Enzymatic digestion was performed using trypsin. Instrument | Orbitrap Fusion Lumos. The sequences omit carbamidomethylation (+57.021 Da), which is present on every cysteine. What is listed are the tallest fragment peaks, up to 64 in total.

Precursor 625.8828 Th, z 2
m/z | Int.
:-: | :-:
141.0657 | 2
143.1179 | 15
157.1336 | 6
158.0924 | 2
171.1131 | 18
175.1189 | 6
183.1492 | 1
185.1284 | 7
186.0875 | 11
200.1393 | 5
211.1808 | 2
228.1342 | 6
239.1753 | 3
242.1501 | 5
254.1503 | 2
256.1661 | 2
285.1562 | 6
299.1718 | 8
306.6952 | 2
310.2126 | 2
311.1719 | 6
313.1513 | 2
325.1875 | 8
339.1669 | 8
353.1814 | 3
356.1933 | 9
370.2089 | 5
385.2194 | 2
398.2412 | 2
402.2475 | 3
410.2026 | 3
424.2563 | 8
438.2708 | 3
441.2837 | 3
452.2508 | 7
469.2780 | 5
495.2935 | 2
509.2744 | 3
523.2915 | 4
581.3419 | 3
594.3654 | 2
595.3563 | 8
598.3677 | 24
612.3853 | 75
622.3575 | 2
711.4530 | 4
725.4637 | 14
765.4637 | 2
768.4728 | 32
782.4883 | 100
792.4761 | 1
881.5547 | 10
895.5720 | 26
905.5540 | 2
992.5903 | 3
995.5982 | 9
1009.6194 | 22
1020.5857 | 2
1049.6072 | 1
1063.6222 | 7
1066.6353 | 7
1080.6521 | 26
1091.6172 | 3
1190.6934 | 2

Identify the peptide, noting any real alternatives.
AVANLGLPINLR (99%)

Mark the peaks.
143.1179 [a2], 158.0924 [y1-NH3], 171.1131 [b2], 175.1189 [y1], 186.0875 [internal AN], 200.1393 [internal NL-CO], 228.1342 [internal NL], 242.1501 [b3], 285.1562 [internal VAN], 299.1718 [internal ANL], 325.1875 [internal PIN], 339.1669 [b4-NH3], 356.1933 [b4], 385.2194 [y3-NH3], 398.2412 [internal VANL], 402.2475 [y3], 438.2708 [internal LPIN], 441.2837 [a5], 452.2508 [b5-NH3], 469.2780 [b5], 509.2744 [b6-NH3], 595.3563 [y5-NH3], 612.3853 [y5], 622.3575 [b7-NH3], 725.4637 [y6], 765.4637 [y7-NH3], 782.4883 [y7], 895.5720 [y8], 992.5903 [y9-NH3], 1009.6194 [y9], 1063.6222 [y10-NH3], 1080.6521 [y10]